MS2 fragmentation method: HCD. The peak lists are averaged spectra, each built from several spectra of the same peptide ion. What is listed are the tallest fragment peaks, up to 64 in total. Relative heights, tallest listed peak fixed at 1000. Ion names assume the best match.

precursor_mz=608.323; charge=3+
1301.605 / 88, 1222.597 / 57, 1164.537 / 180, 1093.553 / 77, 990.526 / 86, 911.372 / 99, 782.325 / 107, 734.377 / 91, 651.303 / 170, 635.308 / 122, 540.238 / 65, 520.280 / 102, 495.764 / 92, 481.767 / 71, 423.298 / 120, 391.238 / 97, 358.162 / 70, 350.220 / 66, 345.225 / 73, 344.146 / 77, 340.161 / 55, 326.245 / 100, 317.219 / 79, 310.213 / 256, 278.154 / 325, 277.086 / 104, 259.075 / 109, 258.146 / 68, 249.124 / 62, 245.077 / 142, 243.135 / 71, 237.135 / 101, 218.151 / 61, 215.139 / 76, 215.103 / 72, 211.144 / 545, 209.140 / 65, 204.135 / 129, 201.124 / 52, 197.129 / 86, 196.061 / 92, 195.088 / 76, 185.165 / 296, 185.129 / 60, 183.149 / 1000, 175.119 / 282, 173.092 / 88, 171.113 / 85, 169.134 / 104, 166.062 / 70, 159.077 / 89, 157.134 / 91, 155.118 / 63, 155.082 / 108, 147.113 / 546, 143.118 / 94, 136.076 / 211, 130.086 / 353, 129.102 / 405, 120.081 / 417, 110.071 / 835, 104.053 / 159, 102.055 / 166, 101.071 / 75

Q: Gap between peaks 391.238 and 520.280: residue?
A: The peaks are 129.042 apart, matching glutamate (E) with residue mass 129.043.

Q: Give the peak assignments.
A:
imm E	102.055
imm M	104.053
imm H	110.071
y1-H2O	129.102
y1-NH3	130.086
y1	147.113
a2	183.149
int HG	195.088
int VH-CO	209.140
b2	211.144
int VD	215.103
int EL-CO	215.139
int VH	237.135
int EL	243.135
int DE	245.077
y2	278.154
b3	310.213
int LVI	326.245
int VDE	344.146
int IVH	350.220
int DEL	358.162
y3	391.238
b4	423.298
b10^2	495.764
y4	520.280
y5	635.308
y12^2	651.303
y6	734.377
b10	990.526
y11	1164.537
y12	1301.605

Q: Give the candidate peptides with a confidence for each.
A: PLVIVHGGGC(+57.02)VVDELMK
Assignment confidence: 0.99

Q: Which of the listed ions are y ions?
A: y1, y2, y3, y4, y5, y6, y11 and y12.

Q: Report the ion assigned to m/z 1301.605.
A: It is y12 at m/z 1301.605: the last 12 residues (HGGGCVVDELMK), charge 1+.